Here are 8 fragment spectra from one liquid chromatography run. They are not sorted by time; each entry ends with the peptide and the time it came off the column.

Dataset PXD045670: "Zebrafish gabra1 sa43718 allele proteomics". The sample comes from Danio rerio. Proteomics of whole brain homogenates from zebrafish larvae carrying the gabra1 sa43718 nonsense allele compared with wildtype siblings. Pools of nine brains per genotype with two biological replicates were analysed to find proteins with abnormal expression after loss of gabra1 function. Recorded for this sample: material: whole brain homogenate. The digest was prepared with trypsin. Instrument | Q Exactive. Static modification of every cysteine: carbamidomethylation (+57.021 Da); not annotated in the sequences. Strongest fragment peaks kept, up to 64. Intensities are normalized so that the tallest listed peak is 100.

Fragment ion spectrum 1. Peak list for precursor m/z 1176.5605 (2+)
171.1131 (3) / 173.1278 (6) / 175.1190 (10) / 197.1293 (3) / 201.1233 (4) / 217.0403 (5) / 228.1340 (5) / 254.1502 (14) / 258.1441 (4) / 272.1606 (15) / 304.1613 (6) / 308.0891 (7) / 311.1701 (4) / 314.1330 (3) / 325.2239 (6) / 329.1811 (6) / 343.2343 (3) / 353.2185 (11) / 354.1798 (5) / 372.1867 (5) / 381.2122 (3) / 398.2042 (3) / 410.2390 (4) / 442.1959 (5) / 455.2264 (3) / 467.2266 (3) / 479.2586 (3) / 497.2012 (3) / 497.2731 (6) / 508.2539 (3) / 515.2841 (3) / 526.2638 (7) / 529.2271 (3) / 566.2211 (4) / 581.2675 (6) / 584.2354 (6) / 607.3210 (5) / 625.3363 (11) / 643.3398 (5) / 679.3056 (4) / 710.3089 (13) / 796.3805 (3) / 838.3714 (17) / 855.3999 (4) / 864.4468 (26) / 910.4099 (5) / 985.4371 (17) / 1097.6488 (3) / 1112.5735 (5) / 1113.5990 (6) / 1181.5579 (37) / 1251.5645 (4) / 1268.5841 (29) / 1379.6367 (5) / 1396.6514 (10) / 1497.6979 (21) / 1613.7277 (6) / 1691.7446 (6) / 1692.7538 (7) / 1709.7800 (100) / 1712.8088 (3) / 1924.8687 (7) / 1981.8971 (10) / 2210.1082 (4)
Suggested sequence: VATVGSQPDTQSPVFQENYER [99%]
Fragment matches: b_2 = 171.1131, internal TV-CO = 173.1278, y_1 = 175.1190, internal PV = 197.1293, internal TV = 201.1233, b_3-H2O = 254.1502, internal TVG = 258.1441, b_3 = 272.1606, y_2 = 304.1613, internal PDT = 314.1330, internal ATVG = 329.1811, b_4-H2O = 353.2185, internal VGSQ = 372.1867, b_5-H2O = 410.2390, internal QPDT = 442.1959, y_3 = 467.2266, b_6-H2O = 497.2731, b_6 = 515.2841, internal PDTQS = 529.2271, y_4 = 581.2675, b_7-H2O = 625.3363, b_7 = 643.3398, y_5 = 710.3089, y_6 = 838.3714, y_14 2+ = 855.3999, y_15-H2O 2+ = 910.4099, y_7 = 985.4371, y_9 = 1181.5579, y_10 = 1268.5841, y_11 = 1396.6514, y_12 = 1497.6979, y_14-NH3 = 1692.7538, y_14 = 1709.7800, y_16 = 1924.8687, y_17 = 1981.8971
Elution time: 144.6 minutes

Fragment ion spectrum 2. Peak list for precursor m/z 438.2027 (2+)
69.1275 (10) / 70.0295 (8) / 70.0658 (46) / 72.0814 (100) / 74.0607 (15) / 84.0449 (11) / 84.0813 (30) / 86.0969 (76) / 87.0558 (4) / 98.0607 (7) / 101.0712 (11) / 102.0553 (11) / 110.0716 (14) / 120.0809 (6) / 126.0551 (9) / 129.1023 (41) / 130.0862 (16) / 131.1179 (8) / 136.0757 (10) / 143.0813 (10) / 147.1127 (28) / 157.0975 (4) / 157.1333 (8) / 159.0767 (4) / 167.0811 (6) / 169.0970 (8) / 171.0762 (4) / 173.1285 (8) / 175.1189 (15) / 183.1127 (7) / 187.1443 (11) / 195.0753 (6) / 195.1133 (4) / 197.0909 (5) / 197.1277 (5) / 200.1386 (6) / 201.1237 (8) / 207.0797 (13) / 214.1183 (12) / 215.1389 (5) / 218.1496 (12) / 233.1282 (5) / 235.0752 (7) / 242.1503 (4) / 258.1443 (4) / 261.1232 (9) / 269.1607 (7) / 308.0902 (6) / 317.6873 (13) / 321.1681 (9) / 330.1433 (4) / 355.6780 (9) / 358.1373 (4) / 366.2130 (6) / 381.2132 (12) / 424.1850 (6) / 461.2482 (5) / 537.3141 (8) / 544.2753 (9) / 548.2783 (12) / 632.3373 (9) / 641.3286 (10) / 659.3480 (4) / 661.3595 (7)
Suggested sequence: M[Oxidation]SPYYAK [99%]
Fragment matches: immonium P = 70.0658, immonium K-NH3 = 84.0813, y_1-H2O = 129.1023, y_1-NH3 = 130.0862, immonium Y = 136.0757, y_1 = 147.1127, b_2-CH4SO = 171.0762, y_2-H2O = 200.1386, y_2-NH3 = 201.1237, a_2 = 207.0797, y_2 = 218.1496, b_2 = 235.0752, y_5 2+ = 321.1681, y_6-H2O 2+ = 355.6780, y_3 = 381.2132, internal PYY = 424.1850, y_4 = 544.2753, y_5 = 641.3286
Elution time: 77.8 minutes

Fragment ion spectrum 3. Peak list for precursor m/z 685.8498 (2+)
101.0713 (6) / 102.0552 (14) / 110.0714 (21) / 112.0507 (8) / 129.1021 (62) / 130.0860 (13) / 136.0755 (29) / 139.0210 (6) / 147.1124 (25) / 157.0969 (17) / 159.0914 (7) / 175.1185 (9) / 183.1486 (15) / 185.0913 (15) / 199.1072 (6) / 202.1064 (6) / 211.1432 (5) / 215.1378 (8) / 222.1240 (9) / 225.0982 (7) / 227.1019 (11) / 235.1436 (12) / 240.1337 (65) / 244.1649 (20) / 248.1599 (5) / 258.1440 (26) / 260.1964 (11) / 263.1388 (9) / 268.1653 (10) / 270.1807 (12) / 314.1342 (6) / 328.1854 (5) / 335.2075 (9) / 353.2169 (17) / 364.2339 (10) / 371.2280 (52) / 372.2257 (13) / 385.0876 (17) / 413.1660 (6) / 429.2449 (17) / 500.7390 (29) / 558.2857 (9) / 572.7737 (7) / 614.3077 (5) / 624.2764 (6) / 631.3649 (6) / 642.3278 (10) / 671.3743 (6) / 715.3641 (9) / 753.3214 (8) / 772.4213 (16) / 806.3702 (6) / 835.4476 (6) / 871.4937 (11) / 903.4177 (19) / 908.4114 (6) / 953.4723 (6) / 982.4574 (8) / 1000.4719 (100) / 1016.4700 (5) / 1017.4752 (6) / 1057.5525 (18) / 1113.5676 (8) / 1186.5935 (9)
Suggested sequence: SPEGEVTLEGPGAK [90%]
Fragment matches: immonium E = 102.0552, y_1-H2O = 129.1021, y_1-NH3 = 130.0860, y_1 = 147.1124, a_2 = 157.0969, b_2 = 185.0913, y_3-NH3 = 258.1440, b_3 = 314.1342, y_4 = 372.2257, internal PEGE = 413.1660, y_5 = 429.2449, y_6 = 558.2857, y_13 2+ = 642.3278, y_7 = 671.3743, y_8 = 772.4213, y_9 = 871.4937, y_11 = 1057.5525, y_12 = 1186.5935
Likely interfering peptide: EKIPPNWEETK [z=2] - y_2 = 248.1599, b_3 = 371.2280, y_6 = 806.3702, y_7 = 903.4177, y_8 = 1000.4719
Elution time: 117.6 minutes

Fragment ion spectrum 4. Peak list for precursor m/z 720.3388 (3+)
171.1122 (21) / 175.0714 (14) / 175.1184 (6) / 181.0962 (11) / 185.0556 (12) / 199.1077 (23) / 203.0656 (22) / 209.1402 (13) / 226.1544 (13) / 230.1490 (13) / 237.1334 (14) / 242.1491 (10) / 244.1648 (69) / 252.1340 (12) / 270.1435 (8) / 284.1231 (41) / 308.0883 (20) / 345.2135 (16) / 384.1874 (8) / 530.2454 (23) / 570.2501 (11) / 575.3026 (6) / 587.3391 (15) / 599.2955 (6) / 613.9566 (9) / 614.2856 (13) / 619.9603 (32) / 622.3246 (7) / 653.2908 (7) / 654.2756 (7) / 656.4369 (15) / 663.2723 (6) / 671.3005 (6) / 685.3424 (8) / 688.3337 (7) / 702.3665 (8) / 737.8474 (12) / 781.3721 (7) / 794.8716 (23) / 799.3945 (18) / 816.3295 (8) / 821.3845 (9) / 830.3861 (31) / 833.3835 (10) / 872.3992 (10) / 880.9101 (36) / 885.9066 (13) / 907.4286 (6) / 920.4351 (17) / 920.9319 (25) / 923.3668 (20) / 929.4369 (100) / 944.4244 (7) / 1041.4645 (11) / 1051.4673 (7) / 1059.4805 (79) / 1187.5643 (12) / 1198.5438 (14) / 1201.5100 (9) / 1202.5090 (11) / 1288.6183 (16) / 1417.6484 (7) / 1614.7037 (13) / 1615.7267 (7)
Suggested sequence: DSVPTANGETKPEEETETPK [99%]
Fragment matches: internal PT-CO = 171.1122, a_2 = 175.0714, internal PT-H2O = 181.0962, b_2-H2O = 185.0556, internal PT = 199.1077, b_2 = 203.0656, y_2-H2O = 226.1544, internal TK = 230.1490, y_2 = 244.1648, internal PTA-H2O = 252.1340, internal PTA = 270.1435, b_3-H2O = 284.1231, y_3 = 345.2135, internal PTAN = 384.1874, y_9 2+ = 530.2454, internal PTANGE = 570.2501, y_5 = 575.3026, b_12 2+ = 599.2955, y_17 3+ = 619.9603, y_13 2+ = 737.8474, y_14 2+ = 794.8716, y_15-H2O 2+ = 821.3845, y_15 2+ = 830.3861, y_7 = 833.3835, y_16-NH3 2+ = 872.3992, y_16 2+ = 880.9101, y_17-H2O 2+ = 920.4351, y_17-NH3 2+ = 920.9319, y_17 2+ = 929.4369, y_8-H2O = 944.4244, y_9-H2O = 1041.4645, y_9 = 1059.4805, y_10 = 1187.5643, y_11 = 1288.6183, y_12 = 1417.6484
Elution time: 103.2 minutes

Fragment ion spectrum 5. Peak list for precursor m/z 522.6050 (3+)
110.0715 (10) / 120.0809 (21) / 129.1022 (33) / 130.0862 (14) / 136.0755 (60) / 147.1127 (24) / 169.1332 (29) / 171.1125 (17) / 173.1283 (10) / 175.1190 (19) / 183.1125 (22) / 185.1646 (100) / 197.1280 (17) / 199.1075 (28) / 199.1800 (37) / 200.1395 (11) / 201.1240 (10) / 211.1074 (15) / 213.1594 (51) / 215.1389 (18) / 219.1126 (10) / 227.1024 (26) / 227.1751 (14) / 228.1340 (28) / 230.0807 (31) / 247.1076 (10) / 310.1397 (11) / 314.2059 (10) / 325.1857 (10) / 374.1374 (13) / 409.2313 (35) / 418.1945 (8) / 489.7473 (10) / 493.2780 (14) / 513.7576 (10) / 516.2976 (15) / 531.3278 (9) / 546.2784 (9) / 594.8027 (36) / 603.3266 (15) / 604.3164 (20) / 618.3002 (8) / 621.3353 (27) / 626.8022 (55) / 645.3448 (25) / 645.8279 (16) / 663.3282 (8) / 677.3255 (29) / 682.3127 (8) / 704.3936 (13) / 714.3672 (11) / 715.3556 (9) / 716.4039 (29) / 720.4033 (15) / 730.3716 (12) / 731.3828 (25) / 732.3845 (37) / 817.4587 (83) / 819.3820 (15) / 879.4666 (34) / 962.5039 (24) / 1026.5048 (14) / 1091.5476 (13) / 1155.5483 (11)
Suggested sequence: VLTPEM[Oxidation]YANLRDK [99%]
Fragment matches: y_1-H2O = 129.1022, y_1-NH3 = 130.0862, immonium Y = 136.0755, y_1 = 147.1127, a_2 = 185.1646, b_2 = 213.1594, b_3 = 314.2059, internal PEM[Oxidation] = 374.1374, y_8 2+ = 513.7576, y_4 = 531.3278, y_10-CH4SO 2+ = 594.8027, y_10 2+ = 626.8022, y_11 2+ = 677.3255, y_6 = 716.4039, y_7 = 879.4666, y_8-CH4SO = 962.5039, y_8 = 1026.5048, y_9-CH4SO = 1091.5476, y_9 = 1155.5483
Elution time: 126.5 minutes

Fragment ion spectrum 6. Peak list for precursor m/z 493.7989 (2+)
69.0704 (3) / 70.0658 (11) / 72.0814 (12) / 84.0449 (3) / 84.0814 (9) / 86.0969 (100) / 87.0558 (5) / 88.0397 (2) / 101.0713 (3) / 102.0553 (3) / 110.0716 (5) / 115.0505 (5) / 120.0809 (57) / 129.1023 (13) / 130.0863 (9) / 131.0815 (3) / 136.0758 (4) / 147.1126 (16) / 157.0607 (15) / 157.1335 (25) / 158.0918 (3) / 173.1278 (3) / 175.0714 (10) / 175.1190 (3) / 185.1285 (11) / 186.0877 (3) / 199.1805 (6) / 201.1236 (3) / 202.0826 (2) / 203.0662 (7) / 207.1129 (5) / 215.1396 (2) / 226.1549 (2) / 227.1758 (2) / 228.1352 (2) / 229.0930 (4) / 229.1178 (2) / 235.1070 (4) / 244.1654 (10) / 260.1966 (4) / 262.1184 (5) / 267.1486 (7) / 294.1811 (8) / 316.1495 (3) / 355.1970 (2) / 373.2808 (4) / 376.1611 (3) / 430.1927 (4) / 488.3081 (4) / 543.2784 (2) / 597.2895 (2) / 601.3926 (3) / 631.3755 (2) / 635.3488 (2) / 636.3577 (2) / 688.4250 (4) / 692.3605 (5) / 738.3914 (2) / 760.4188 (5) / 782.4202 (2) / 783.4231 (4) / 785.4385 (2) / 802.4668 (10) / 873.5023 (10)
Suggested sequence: IANSLDLLK [99%]
Fragment matches: immonium K-NH3 = 84.0814, immonium L/I = 86.0969, immonium N = 87.0558, immonium D = 88.0397, y_1-H2O = 129.1023, y_1-NH3 = 130.0863, y_1 = 147.1126, a_2 = 157.1335, internal AN-CO = 158.0918, internal SL-CO = 173.1278, b_2 = 185.1285, internal AN = 186.0877, internal LL-CO = 199.1805, internal SL = 201.1236, internal NS = 202.0826, internal LL = 227.1758, internal LD = 229.1178, y_2 = 260.1966, internal SLD = 316.1495, y_3 = 373.2808, internal NSLD = 430.1927, y_4 = 488.3081, b_6-NH3 = 597.2895, y_5 = 601.3926, y_6 = 688.4250, y_7-NH3 = 785.4385, y_7 = 802.4668, y_8 = 873.5023
Elution time: 147.5 minutes

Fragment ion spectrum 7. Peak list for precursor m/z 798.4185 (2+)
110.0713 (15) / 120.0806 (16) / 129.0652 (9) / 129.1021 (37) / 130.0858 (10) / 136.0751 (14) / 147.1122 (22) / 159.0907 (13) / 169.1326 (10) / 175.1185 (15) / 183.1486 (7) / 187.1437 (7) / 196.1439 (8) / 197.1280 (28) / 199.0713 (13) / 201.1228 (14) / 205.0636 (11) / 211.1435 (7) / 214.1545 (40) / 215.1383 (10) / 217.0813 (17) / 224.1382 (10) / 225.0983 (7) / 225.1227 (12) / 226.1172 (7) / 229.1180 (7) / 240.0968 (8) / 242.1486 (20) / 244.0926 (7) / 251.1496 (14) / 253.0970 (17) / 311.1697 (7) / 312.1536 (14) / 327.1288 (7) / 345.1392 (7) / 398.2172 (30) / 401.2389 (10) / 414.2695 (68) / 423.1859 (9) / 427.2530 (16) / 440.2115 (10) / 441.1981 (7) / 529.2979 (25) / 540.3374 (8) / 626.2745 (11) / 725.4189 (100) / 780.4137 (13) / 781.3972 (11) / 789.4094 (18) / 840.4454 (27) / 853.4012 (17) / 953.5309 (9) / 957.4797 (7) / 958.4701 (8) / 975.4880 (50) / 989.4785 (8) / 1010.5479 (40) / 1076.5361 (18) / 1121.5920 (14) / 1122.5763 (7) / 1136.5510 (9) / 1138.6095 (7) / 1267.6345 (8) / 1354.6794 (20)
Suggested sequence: QLSEQGLDPVDGPIK [99%]
Fragment matches: y_1-H2O = 129.1021, y_1-NH3 = 130.0858, y_1 = 147.1122, internal PV-CO = 169.1326, internal PI-CO = 183.1486, internal PV = 197.1280, internal SE-H2O = 199.0713, internal LS = 201.1228, internal PI = 211.1435, a_2 = 214.1545, internal SE = 217.0813, b_2-H2O = 224.1382, b_2-NH3 = 225.1227, internal LD = 229.1180, b_2 = 242.1486, b_3-H2O = 311.1697, b_3-NH3 = 312.1536, internal SEQ-H2O = 327.1288, internal SEQ = 345.1392, y_4 = 414.2695, b_4-H2O = 440.2115, b_4-NH3 = 441.1981, y_5 = 529.2979, b_6-NH3 = 626.2745, y_7 = 725.4189, precursor-H2O 2+ = 789.4094, y_8 = 840.4454, b_8-H2O = 853.4012, y_9 = 953.5309, y_10 = 1010.5479, y_11-NH3 = 1121.5920, y_11 = 1138.6095, y_12 = 1267.6345, y_13 = 1354.6794
Elution time: 147.3 minutes

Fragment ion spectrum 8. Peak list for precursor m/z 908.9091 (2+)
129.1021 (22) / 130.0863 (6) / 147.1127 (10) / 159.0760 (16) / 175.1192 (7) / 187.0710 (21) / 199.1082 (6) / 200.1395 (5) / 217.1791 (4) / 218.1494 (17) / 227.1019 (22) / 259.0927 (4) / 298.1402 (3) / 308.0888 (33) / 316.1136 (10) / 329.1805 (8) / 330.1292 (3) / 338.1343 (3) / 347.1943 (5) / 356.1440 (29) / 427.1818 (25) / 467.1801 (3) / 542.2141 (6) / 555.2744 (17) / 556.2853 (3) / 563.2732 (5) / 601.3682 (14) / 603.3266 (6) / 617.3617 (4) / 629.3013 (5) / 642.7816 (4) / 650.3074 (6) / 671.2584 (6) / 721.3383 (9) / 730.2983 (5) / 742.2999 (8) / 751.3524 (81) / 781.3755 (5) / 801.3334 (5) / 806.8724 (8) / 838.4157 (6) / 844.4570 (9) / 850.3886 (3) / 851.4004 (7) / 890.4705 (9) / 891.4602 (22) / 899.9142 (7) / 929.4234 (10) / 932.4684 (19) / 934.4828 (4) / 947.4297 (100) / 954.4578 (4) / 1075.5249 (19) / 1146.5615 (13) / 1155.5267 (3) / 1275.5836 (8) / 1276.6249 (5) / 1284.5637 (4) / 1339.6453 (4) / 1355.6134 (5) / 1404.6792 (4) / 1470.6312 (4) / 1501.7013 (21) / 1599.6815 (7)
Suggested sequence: DAEPEEAKPEASSEEAK [99%]
Fragment matches: y_1-H2O = 129.1021, y_1-NH3 = 130.0863, y_1 = 147.1127, a_2 = 159.0760, b_2 = 187.0710, internal EP-CO = 199.1082, y_2-H2O = 200.1395, y_2 = 218.1494, internal EP = 227.1019, internal EE = 259.0927, internal AEP = 298.1402, b_3 = 316.1136, y_3-H2O = 329.1805, internal EEA = 330.1292, internal EPE-H2O = 338.1343, y_3 = 347.1943, internal EPE = 356.1440, b_8-NH3 2+ = 427.1818, b_5 = 542.2141, y_5 = 563.2732, y_12-H2O 2+ = 629.3013, y_6 = 650.3074, b_6 = 671.2584, y_7 = 721.3383, b_7 = 742.2999, y_14 2+ = 751.3524, y_15-H2O 2+ = 806.8724, y_8 = 850.3886, y_16 2+ = 851.4004, precursor-H2O 2+ = 899.9142, y_9-H2O = 929.4234, y_9 = 947.4297, y_10 = 1075.5249, y_11 = 1146.5615, y_12 = 1275.5836, b_14 = 1470.6312, y_14 = 1501.7013, b_15 = 1599.6815
Elution time: 86.5 minutes